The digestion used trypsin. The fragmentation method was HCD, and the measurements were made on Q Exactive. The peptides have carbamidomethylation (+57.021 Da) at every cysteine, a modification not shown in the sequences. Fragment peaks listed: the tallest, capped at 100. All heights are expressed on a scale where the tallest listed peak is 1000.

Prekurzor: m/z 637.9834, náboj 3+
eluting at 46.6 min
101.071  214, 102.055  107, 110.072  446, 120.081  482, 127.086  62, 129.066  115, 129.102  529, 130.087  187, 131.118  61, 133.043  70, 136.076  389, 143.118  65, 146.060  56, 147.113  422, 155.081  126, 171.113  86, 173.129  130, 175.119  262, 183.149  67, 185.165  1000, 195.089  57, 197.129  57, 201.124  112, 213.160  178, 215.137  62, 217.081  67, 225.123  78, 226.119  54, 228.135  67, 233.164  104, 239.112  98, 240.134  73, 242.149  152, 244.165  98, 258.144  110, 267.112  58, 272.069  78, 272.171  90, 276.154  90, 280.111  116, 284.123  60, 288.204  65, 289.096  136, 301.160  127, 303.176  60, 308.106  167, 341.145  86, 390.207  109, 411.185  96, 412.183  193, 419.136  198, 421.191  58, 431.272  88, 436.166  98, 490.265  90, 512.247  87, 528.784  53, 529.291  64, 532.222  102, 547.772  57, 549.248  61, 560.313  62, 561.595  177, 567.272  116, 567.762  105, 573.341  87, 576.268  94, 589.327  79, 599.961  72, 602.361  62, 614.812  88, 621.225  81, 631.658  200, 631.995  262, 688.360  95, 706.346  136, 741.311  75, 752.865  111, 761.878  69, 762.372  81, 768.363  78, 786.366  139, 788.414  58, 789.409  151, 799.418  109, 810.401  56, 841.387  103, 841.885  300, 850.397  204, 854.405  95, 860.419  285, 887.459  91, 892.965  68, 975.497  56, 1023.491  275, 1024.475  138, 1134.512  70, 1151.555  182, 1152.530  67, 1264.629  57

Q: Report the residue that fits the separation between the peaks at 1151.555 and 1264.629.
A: The difference is 113.074, which corresponds to leucine or isoleucine (L/I), residue mass 113.084.

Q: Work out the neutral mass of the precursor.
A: 1910.928 Da, from (m/z − 1.00728) × 3.

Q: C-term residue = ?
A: That is lysine (K).

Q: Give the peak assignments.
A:
| m/z | ion |
|---|---|
| 101.07 | immonium Q |
| 102.06 | immonium E |
| 120.08 | immonium F |
| 129.10 | y(1)-H2O |
| 130.09 | y(1)-NH3 |
| 133.04 | immonium C(cam) |
| 136.08 | immonium Y |
| 147.11 | y(1) |
| 185.17 | a(2) |
| 213.16 | b(2) |
| 421.19 | internal CFI |
| 431.27 | y(3) |
| 436.17 | internal QCF |
| 512.25 | y(8)²⁺ |
| 549.25 | internal IQCF |
| 560.31 | y(4) |
| 567.27 | y(9)-H2O²⁺ |
| 567.76 | y(9)-NH3²⁺ |
| 576.27 | y(9)²⁺ |
| 706.35 | y(11)²⁺ |
| 786.37 | y(12)²⁺ |
| 841.39 | y(13)-H2O²⁺ |
| 841.89 | y(13)-NH3²⁺ |
| 850.40 | y(13)²⁺ |
| 860.42 | y(7) |
| 1023.49 | y(8) |
| 1134.51 | y(9)-NH3 |
| 1151.56 | y(9) |
| 1264.63 | y(10) |

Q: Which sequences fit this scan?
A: VIQCFIQYGNEEQRK
ID confidence: 99%
Other contenders: -

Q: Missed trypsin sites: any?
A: The peptide has 1, after R14.

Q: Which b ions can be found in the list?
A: b2.

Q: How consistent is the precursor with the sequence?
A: -1.3 ppm, based on a calculated m/z of 637.9842.

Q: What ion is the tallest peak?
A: m/z 185.165 corresponds to a(2), i.e. the first 2 residues (VI), charge 1+, minus CO.